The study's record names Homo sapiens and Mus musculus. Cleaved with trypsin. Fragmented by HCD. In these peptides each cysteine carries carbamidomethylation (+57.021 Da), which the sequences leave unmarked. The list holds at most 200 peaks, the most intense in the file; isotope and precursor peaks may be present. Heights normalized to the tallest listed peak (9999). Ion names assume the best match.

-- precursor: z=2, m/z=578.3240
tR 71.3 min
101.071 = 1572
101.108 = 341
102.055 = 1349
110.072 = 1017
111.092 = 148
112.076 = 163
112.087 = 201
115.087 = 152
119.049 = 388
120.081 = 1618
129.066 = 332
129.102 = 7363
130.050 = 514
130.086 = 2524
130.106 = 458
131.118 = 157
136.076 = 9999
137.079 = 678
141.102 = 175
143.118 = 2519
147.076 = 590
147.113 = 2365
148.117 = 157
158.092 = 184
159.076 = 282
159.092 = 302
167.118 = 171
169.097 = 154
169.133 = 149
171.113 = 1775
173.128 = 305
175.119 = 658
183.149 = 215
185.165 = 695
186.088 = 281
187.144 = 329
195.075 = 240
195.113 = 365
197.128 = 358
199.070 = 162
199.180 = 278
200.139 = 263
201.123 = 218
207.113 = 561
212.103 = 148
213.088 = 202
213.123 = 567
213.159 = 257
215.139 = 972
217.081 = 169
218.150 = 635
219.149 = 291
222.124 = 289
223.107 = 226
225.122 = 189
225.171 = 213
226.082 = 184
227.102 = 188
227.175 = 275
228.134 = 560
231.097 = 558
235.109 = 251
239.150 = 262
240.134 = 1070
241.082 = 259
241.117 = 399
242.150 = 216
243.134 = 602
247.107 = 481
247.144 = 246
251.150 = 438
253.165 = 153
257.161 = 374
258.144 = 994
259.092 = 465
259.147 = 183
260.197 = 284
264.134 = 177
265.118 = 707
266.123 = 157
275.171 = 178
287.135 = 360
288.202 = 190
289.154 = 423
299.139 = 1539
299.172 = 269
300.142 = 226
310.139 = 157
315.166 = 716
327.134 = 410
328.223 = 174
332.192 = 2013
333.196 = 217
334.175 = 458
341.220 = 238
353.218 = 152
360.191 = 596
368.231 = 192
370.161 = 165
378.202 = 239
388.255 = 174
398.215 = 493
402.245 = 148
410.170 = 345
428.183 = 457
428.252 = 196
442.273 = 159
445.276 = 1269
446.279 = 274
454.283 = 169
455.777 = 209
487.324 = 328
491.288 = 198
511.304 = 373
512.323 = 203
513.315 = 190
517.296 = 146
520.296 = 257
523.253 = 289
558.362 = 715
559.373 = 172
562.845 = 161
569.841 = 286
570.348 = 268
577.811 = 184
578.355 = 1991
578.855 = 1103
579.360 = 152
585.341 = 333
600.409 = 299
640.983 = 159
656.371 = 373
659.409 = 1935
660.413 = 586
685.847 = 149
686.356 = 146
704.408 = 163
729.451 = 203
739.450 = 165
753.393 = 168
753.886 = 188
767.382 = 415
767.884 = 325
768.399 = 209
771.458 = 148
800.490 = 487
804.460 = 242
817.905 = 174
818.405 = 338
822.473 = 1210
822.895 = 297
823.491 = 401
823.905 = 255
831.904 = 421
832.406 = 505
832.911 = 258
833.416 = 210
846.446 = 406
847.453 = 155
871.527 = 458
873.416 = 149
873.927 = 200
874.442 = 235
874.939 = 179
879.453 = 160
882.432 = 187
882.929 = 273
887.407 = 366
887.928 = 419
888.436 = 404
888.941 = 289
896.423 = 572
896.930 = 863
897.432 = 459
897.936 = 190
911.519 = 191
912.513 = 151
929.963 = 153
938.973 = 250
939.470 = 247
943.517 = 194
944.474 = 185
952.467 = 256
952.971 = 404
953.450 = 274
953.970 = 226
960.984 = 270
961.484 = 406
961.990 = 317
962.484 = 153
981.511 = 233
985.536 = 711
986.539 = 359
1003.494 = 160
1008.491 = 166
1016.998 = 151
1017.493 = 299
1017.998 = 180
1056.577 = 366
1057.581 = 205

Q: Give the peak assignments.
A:
imm. K	101.108
y1-H2O+	129.102
y1-NH3+	130.086
y1-H2O+ isotope	130.106
imm. Y	136.076
imm. Y isotope	137.079
a2+	143.118
y1+	147.113
y1+ isotope	148.117
b2+	171.113
y2-H2O+	200.139
y2-NH3+	201.123
y2+	218.150
INA internal	299.172
y3-NH3+	315.166
TLI internal	328.223
y3+	332.192
y3+ isotope	333.196
b3+	334.175
LIN internal	341.220
YTL-H2O internal	360.191
YTL internal	378.202
YYT-H2O internal	410.170
YYT internal	428.183
y4-NH3+	428.252
y4+	445.276
y4+ isotope	446.279
YTLI internal	491.288
y5+	558.362
y6+	659.409
y6+ isotope	660.413
y7-H2O+	804.460
y7+	822.473
y8+	985.536
y8+ isotope	986.539
y9+	1056.577
y9+ isotope	1057.581

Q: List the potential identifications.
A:
  VAYYTLINAK (prob. 0.99)

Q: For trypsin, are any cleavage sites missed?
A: None were missed.

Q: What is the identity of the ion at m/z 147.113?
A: At m/z 147.113 the ion is y1+, which denotes the last residue (K), charge 1+.

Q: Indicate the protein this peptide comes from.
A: Complement C3 (C3, Q2UVX4, Bos taurus), residues 530 to 539.